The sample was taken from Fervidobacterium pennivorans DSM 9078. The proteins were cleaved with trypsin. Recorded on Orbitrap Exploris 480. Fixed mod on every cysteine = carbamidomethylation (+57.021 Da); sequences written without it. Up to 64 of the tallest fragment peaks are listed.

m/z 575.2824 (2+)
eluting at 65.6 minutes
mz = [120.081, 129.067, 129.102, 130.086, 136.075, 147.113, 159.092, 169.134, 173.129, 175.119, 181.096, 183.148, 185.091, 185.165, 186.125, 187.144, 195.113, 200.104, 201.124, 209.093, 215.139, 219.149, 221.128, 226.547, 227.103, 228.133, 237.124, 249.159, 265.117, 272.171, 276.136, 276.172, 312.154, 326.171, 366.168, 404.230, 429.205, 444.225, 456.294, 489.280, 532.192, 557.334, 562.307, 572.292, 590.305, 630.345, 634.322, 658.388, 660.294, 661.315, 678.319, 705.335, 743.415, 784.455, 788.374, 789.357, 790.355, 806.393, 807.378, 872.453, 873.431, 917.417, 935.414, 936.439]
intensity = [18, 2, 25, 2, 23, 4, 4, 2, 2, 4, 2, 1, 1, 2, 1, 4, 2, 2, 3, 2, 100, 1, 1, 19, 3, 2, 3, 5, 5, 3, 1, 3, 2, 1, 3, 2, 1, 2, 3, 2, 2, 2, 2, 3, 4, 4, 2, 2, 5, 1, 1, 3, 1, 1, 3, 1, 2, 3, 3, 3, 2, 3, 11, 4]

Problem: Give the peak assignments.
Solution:
* 215.139 = y2
* 120.081 = immonium F
* 935.414 = b8
* 590.305 = b5
* 159.092 = immonium W
* 705.335 = b6
* 788.374 = b7-H2O
* 917.417 = b8-H2O
* 806.393 = b7
* 276.172 = internal FK
* 227.103 = internal EP
* 572.292 = b5-H2O
* 209.093 = internal EP-H2O
* 404.230 = b4
* 129.067 = b2
* 326.171 = y3-H2O
* 429.205 = y7-NH3^2
* 789.357 = b7-NH3
* 276.136 = b3

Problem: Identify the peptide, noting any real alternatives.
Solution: AGFKWDTEPV
How sure: firm